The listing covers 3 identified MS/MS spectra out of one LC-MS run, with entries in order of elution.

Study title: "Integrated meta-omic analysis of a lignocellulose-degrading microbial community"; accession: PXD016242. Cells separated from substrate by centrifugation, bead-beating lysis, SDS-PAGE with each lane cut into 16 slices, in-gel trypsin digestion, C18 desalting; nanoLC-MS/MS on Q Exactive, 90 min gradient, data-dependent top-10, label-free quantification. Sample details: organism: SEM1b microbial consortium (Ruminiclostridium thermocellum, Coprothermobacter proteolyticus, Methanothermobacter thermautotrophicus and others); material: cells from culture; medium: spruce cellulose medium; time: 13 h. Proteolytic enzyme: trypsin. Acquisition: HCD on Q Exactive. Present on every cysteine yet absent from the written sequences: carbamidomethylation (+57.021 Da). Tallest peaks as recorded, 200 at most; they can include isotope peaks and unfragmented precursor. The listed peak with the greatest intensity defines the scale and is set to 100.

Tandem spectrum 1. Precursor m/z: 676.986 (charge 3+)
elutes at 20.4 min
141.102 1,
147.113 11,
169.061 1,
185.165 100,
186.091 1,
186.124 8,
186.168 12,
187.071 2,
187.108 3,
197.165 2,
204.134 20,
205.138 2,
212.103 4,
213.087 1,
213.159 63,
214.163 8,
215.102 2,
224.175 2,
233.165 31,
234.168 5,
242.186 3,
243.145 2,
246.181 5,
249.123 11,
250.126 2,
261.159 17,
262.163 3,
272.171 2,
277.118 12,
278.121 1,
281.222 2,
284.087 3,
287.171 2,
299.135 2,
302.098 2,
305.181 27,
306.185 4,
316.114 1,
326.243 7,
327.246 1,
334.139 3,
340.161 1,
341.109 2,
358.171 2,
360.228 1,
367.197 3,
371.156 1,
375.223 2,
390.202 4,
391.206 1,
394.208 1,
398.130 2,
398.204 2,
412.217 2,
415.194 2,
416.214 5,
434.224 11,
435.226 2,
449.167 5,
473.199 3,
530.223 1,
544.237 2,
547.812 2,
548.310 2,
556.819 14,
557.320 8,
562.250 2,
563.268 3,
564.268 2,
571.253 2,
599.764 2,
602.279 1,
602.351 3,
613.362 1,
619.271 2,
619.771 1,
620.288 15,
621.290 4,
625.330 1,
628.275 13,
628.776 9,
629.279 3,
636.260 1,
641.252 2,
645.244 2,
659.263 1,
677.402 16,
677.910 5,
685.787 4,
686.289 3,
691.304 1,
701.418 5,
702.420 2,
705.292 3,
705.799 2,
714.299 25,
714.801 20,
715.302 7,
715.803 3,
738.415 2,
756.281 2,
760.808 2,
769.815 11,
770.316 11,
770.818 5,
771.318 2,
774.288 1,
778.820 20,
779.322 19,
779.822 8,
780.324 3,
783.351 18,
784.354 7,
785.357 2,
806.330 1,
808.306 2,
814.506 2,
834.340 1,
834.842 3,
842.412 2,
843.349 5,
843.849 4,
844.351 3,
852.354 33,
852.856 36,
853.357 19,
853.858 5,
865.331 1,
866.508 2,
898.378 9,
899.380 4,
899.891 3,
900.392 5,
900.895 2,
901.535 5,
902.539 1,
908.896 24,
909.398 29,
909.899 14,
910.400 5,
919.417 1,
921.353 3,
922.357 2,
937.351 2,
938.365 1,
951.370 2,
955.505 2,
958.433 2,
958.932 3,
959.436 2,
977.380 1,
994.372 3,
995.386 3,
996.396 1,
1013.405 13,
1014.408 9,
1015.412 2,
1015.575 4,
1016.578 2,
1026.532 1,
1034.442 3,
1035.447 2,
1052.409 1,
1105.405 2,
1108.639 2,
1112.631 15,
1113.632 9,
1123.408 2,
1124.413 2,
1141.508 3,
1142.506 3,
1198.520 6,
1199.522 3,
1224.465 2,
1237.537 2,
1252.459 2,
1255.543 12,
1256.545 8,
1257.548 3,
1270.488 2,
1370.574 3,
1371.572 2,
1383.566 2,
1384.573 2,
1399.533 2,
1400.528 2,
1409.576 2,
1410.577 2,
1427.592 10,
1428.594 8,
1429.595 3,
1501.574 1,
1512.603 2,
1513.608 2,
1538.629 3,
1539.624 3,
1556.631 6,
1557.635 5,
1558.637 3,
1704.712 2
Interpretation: LVIFEGDGGKDDYGEETGK (very strong)
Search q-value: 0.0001 | Neutral mass: 2027.936 Da
Assigned peaks:
mz,ion
147.11,y1
169.06,int. EG-H2O
185.17,a2
186.12,y2-H2O
186.17,a2 M+1
187.07,int. EG
187.11,y2-NH3
204.13,y2
205.14,y2 M+1
213.16,b2
214.16,b2 M+1
233.17,int. IF-CO
234.17,int. IF-CO M+1
243.15,int. GGK
249.12,int. FE-CO
250.13,int. FE-CO M+1
261.16,int. IF
262.16,int. IF M+1
277.12,int. FE
278.12,int. FE M+1
284.09,int. EGD-H2O
287.17,y3-H2O
302.10,int. EGD
305.18,y3
306.19,y3 M+1
316.11,int. GEE
326.24,b3
327.25,b3 M+1
334.14,int. FEG
358.17,int. DGGK
360.23,int. VIF
390.20,int. IFE
391.21,int. IFE M+1
416.21,y4-H2O
434.22,y4
435.23,y4 M+1
449.17,int. FEGD
562.25,y10-H2O^2
563.27,y5
564.27,y5 M+1
571.25,y10^2
599.76,y11^2
602.28,y6-H2O
602.35,b5
619.27,y12-H2O^2
619.77,y12-H2O^2 M+1
620.29,y6
621.29,y6 M+1
628.28,y12^2
628.78,y12^2 M+1
629.28,y12^2 M+2
685.79,y13^2
686.29,y13^2 M+1
705.29,y14-H2O^2
705.80,y14-H2O^2 M+1
714.30,y14^2
714.80,y14^2 M+1
715.30,y14^2 M+2
715.80,y14^2 M+3
769.82,y15-H2O^2
770.32,y15-H2O^2 M+1
770.82,y15-H2O^2 M+2
771.32,y15-H2O^2 M+3
778.82,y15^2
779.32,y15^2 M+1
779.82,y15^2 M+2
780.32,y15^2 M+3
783.35,y7
784.35,y7 M+1
785.36,y7 M+2
843.35,y16-H2O^2
843.85,y16-H2O^2 M+1
844.35,y16-H2O^2 M+2
852.35,y16^2
852.86,y16^2 M+1
853.36,y16^2 M+2
853.86,y16^2 M+3
898.38,y8
899.38,y8 M+1
900.39,y17-NH3^2
900.90,y17-NH3^2 M+1
908.90,y17^2
909.40,y17^2 M+1
909.90,y17^2 M+2
910.40,y17^2 M+3
958.43,y18^2
958.93,y18^2 M+1
959.44,y18^2 M+2
995.39,y9-H2O
996.40,y9-H2O M+1
1013.41,y9
1014.41,y9 M+1
1015.41,y9 M+2
1141.51,y10
1142.51,y10 M+1
1198.52,y11
1199.52,y11 M+1
1237.54,y12-H2O
1255.54,y12
1256.55,y12 M+1
1257.55,y12 M+2
1370.57,y13
1371.57,y13 M+1
1409.58,y14-H2O
1410.58,y14-NH3
1427.59,y14
1428.59,y14 M+1
1429.60,y14 M+2
1538.63,y15-H2O
1539.62,y15-H2O M+1
1556.63,y15
1557.64,y15 M+1
1558.64,y15 M+2

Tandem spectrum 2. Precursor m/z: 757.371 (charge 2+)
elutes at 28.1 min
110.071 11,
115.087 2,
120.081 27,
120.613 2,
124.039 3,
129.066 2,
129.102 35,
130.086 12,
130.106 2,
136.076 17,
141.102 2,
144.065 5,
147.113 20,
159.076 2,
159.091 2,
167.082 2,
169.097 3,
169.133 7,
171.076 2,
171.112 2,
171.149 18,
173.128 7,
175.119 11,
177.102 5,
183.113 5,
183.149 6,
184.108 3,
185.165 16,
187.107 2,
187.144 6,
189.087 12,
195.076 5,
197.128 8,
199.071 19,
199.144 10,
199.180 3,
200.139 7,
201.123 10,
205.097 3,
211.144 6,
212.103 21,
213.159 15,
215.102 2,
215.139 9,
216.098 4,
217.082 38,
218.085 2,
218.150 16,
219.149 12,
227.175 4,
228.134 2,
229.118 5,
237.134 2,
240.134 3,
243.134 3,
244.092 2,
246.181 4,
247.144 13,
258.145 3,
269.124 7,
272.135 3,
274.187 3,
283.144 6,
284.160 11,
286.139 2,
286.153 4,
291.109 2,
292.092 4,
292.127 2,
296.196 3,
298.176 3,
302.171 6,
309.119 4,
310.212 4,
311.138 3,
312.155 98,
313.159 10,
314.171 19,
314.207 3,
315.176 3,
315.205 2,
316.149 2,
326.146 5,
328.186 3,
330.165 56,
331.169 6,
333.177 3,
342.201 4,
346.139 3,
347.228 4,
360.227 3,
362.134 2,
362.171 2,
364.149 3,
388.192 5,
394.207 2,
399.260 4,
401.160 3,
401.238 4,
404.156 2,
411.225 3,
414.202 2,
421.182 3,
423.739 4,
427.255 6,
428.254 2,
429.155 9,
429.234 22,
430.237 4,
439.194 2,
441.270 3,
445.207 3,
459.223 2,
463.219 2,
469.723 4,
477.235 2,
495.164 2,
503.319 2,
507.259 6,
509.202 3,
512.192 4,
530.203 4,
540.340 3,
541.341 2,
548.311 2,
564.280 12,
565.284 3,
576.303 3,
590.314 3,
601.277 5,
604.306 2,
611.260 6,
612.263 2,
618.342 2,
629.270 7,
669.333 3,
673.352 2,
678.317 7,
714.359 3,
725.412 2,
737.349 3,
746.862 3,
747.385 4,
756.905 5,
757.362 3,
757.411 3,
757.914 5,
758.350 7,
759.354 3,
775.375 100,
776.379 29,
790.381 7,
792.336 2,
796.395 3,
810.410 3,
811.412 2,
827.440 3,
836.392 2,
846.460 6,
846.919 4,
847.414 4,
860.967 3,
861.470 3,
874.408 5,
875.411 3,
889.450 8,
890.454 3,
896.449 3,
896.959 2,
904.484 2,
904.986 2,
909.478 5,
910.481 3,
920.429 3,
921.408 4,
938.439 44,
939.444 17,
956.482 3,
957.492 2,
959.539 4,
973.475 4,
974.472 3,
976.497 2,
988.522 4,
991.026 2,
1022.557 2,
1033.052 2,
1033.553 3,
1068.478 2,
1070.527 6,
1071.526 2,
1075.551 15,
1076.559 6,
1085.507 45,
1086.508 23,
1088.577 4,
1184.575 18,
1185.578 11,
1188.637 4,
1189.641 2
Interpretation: DTIVFYPNGCTVK (very strong)
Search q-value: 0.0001 | Neutral mass: 1512.727 Da
Assigned peaks:
mz,ion
120.08,imm F
129.10,y1-H2O
130.09,y1-NH3
130.11,y1-H2O M+1
136.08,imm Y
147.11,y1
173.13,int. TV-CO
183.11,int. TV-H2O
184.11,int. PN-CO
185.17,int. IV-CO
187.14,int. TI-CO
189.09,a2
197.13,int. TI-H2O
199.07,b2-H2O
201.12,int. TV
212.10,int. PN
213.16,int. IV
215.14,int. TI
217.08,b2
218.09,b2 M+1
219.15,int. VF-CO
246.18,y2
247.14,int. VF
269.12,int. PNG
283.14,int. FY-CO
296.20,int. TIV-H2O
302.17,a3
311.14,int. FY
312.16,b3-H2O
313.16,b3-H2O M+1
314.21,int. TIV
330.17,b3
331.17,b3 M+1
347.23,y3
360.23,int. IVF
388.19,y7^2
401.24,a4
411.23,b4-H2O
429.16,int. PNGC
429.23,b4
430.24,b4 M+1
469.72,y8^2
507.26,y4
530.20,int. PNGCT
548.31,a5
564.28,y5
565.28,y5 M+1
576.30,b5
629.27,int. PNGCTV
678.32,y6
775.38,y7
776.38,y7 M+1
920.43,y8-H2O
921.41,y8-NH3
938.44,y8
939.44,y8 M+1
1068.48,y9-NH3
1085.51,y9
1086.51,y9 M+1
1184.58,y10
1185.58,y10 M+1
Further peaks fit a co-eluting peptide: VVDLIVHM[Oxidation]ASVDAK (2+), giving b2 199.14, y2 218.15, b3 314.17, y3 333.18, b4 427.26, b5 540.34, y6 590.31, y7 737.35, y8 874.41, y9 973.48

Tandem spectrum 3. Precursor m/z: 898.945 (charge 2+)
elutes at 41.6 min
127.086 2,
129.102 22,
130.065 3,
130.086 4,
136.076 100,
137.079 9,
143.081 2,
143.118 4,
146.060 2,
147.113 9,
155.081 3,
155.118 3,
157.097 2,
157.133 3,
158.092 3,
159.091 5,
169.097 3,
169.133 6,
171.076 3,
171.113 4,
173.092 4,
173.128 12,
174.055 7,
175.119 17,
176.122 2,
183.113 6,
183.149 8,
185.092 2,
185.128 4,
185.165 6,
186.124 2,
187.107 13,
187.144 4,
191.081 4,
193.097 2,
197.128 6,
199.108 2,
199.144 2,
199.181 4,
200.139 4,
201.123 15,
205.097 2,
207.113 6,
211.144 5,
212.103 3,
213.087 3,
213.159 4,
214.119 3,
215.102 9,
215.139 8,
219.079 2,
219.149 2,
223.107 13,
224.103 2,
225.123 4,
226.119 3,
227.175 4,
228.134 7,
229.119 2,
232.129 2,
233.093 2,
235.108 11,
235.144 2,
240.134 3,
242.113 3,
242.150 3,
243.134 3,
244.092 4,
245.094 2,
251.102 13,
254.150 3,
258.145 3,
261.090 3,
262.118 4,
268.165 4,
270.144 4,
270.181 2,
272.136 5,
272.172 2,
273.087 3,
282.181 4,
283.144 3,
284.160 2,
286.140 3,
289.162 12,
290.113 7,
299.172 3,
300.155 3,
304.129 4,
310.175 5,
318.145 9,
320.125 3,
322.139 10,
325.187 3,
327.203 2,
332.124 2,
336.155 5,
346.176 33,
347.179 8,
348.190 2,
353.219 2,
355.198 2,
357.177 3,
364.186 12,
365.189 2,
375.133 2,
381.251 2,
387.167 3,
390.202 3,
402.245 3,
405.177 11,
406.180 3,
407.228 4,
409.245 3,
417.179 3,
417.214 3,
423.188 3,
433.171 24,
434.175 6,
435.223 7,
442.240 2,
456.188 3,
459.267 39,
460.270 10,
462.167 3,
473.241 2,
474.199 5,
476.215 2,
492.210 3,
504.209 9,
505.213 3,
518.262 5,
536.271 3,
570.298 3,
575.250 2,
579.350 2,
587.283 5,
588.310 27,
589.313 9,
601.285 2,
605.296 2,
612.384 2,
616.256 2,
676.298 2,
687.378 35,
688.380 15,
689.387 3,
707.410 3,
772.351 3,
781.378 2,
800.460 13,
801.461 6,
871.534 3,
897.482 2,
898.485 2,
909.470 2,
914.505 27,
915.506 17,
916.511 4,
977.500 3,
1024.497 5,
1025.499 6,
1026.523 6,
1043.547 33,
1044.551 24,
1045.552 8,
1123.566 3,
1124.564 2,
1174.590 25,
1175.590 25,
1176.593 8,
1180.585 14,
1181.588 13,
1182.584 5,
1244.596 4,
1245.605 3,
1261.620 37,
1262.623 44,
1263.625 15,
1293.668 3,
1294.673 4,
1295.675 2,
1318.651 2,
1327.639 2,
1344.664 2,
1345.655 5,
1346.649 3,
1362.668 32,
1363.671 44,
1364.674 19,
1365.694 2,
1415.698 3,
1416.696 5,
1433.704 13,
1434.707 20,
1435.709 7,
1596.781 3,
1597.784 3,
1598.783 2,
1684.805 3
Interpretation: LSYATSMENIVEGLNR (very strong)
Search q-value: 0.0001 | Neutral mass: 1795.875 Da
Assigned peaks:
mz,ion
136.08,imm Y
137.08,imm Y M+1
143.12,int. GL-CO
155.08,int. AT-H2O
158.09,y1-NH3
171.11,int. GL
173.09,int. AT
173.13,a2
175.12,y1
176.12,y1 M+1
183.11,b2-H2O
185.17,int. IV-CO
200.14,int. NI-CO
201.12,b2
207.11,int. YA-CO
213.16,int. IV
219.08,int. SM
223.11,int. SY-CO
228.13,int. NI
229.12,int. VE
233.09,int. SY-H2O
235.11,int. YA
244.09,int. EN
251.10,int. SY
261.09,int. ME
272.14,y2-NH3
286.14,int. VEG
289.16,y2
300.16,int. EGL
304.13,int. SYA-H2O
318.15,int. YAT-H2O
320.13,int. TSM
322.14,int. SYA
327.20,int. NIV
336.16,int. YAT
346.18,b3-H2O
347.18,b3-H2O M+1
357.18,int. ENI
364.19,b3
365.19,b3 M+1
375.13,int. MEN
402.25,y3
407.23,a4
417.21,b4-H2O
423.19,int. SYAT
435.22,b4
442.24,y4-NH3
459.27,y4
460.27,y4 M+1
462.17,int. SMEN
518.26,b5-H2O
536.27,b5
570.30,y5-H2O
588.31,y5
589.31,y5 M+1
605.30,b6-H2O
687.38,y6
688.38,y6 M+1
689.39,y6 M+2
800.46,y7
801.46,y7 M+1
914.51,y8
915.51,y8 M+1
916.51,y8 M+2
1026.52,y9-NH3
1043.55,y9
1044.55,y9 M+1
1045.55,y9 M+2
1174.59,y10
1175.59,y10 M+1
1176.59,y10 M+2
1244.60,y11-NH3
1245.61,y11-NH3 M+1
1261.62,y11
1262.62,y11 M+1
1263.63,y11 M+2
1344.66,y12-H2O
1362.67,y12
1363.67,y12 M+1
1364.67,y12 M+2
1415.70,y13-H2O
1416.70,y13-H2O M+1
1433.70,y13
1434.71,y13 M+1
1435.71,y13 M+2
1596.78,y14
1597.78,y14 M+1
1598.78,y14 M+2